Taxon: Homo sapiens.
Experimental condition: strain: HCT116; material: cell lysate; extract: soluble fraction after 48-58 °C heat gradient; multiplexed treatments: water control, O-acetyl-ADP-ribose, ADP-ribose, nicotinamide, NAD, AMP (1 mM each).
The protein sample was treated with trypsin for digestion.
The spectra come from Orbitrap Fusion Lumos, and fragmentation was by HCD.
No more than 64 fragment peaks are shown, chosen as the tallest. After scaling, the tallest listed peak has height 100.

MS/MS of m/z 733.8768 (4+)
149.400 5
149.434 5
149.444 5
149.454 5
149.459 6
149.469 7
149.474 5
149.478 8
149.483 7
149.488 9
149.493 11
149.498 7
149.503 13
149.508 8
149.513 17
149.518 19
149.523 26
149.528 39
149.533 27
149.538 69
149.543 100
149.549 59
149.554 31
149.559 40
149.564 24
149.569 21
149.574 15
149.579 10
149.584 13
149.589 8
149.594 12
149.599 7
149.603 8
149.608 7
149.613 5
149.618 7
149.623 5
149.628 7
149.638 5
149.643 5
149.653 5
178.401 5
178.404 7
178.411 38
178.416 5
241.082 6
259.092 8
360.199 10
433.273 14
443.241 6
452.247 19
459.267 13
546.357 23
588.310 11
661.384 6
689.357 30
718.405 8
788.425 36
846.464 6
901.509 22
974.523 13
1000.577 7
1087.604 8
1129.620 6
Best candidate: (+304.21)-GALN(+0.98)GQGALNSQEEEEVIVTEVGQR
Probability: 0.99
Could also be: none in contention
PTMs: a TMTpro tag on the N-terminus and deamidation on N4
Chemical formula: C116[13C]7H203N33[15N]2O47
Calculated monoisotopic mass: 2931.4746 Da
Precursor mass error: +1.2 ppm
Explained intensity: 22%
Residues the ladder does not order: G1-A2, G7-A8, N10-E15, G23-R25
Fragment annotation: y3 360.199, b2 433.273, y4 459.267, b3 546.357, y5 588.310, b4 661.384, y6 689.357, b5 718.405, y7 788.425, b6 846.464, y8 901.509, b8 974.523, y9 1000.577, b9 1087.604, y10 1129.620